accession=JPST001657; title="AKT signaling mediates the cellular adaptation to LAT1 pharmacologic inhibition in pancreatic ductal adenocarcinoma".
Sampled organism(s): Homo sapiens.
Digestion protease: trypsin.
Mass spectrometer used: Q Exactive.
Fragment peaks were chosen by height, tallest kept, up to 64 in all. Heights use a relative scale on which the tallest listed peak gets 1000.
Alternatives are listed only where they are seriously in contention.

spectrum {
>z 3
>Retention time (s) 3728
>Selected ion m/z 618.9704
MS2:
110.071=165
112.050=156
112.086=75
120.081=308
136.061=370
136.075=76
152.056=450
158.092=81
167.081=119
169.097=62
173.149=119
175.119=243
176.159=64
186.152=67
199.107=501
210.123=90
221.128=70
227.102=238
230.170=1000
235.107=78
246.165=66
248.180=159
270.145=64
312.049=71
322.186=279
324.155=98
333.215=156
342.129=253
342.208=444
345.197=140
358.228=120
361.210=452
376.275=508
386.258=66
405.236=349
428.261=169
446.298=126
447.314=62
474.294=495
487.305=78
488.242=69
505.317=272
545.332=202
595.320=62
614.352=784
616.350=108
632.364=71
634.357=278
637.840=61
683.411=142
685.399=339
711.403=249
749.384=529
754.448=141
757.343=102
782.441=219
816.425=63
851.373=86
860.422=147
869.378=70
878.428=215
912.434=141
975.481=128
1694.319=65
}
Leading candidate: [+229.1629]-MLAS[+79.9663]PAPEDEEK[+229.1629] 99%
Formula: C71[13C]8H130N15[15N]2O29PS
Theoretical neutral mass: 1853.8888 Da
Explained intensity: 48%
Cleavages seen: 9 of 11
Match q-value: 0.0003
Species: Homo sapiens
Neutral mass: 1853.889 Da
Residues whose order the peaks leave open: S4-A6
Assigned peaks: 376.275 is y1+, 505.317 is y2+, 634.357 is y3+, 749.384 is y4+, 878.428 is y5+, 975.481 is y6+, 488.242 is y6++, 361.210 is b1+, 474.294 is b2+, 545.332 is b3+, 487.305 is y2-H2O+, 616.350 is y3-H2O+, 860.422 is y5-H2O+, 614.352 is b4-H3PO4+, 711.403 is b5-H3PO4+, 782.441 is b6-H3PO4+, 333.215 is a1+, 446.298 is a2+, 342.129 is int. PED, 230.170 is whole tag